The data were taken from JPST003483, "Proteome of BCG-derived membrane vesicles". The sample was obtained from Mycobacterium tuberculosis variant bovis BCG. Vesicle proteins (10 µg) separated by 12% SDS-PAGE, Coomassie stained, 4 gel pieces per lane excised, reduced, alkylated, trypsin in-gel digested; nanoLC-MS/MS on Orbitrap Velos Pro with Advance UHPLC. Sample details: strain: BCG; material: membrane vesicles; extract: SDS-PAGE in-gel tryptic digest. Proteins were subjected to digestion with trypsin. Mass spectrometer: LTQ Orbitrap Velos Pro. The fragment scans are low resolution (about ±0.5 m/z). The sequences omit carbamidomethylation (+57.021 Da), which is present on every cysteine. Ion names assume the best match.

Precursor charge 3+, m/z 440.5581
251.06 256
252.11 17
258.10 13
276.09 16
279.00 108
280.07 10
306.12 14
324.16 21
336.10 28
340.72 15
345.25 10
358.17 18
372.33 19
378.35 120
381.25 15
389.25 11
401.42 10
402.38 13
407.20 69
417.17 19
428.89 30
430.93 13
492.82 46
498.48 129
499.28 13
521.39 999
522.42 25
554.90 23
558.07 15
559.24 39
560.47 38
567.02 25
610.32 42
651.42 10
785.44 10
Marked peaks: 559.24 = y5, 492.82 = y9^2+, 521.39 = y10^2+ +G, 279.00 = b2 +DY, 336.10 = b3 +G, 251.06 = a2, 407.20 = a4
Top hit: DYGVGLRPGEEK, probability 0.90
Molecular formula: C57H90N16O20
Theoretical neutral mass: 1318.6517 Da
Mass error: +0.6 ppm
Matched intensity: 68%
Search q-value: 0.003
Protein match: Sensor histidine kinase MtrB (mtrB, P9WGK9)
Location: 450-461
Protein's organism: Mycobacterium tuberculosis
Measured neutral mass: 1318.652 Da
Order not shown by the fragments: D1-Y2, V4-R7, P8-K12